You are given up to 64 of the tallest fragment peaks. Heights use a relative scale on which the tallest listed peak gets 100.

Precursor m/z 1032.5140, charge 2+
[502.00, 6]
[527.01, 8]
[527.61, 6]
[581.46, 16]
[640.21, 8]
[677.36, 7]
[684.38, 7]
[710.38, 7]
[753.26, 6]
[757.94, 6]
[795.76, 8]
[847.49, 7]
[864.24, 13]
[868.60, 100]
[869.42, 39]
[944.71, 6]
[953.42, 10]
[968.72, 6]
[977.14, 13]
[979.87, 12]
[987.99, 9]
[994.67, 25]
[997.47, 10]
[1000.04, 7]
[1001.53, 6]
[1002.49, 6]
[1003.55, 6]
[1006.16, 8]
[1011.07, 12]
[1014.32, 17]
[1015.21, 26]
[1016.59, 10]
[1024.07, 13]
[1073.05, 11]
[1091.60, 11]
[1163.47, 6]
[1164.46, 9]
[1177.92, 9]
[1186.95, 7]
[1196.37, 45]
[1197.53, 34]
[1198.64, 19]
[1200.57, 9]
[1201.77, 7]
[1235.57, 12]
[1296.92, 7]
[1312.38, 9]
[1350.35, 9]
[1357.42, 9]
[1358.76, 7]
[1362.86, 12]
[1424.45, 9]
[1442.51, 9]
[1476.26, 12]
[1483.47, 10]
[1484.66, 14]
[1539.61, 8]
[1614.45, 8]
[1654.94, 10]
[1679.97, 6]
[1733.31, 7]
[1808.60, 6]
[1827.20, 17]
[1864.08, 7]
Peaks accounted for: 527.01 (b5+) | 640.21 (b6+) | 710.38 (y6+) | 753.26 (b7+) | 868.60 (b8+) | 869.42 (b8+ isotope) | 987.99 (y18-H2O++) | 1196.37 (y11+) | 1197.53 (y11+ isotope) | 1424.45 (y13+) | 1483.47 (b14+)
Putative peptide: AARLDILDTAGQEEFGAMR
Est. probability: 0.90
Modified residues: none | Monoisotopic mass: 2063.0106 Da | Mass error: +1.4 ppm | Explained intensity: 34% | From protein: Ras-related protein R-Ras2 (RRAS2, P62070) | Taxon: Homo sapiens | Precursor neutral mass: 2063.013 Da

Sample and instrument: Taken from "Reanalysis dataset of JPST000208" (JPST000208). Sample: Homo sapiens. Experimental condition: material: cultured cells; health: colorectal cancer; mixed cell lines: SW480 (non-metastatic) and SW620 (metastatic). Digestion enzyme: trypsin. What were the spectra measured on? LTQ Orbitrap Velos. Fragments were measured at unit resolution, so match them within 0.5 m/z.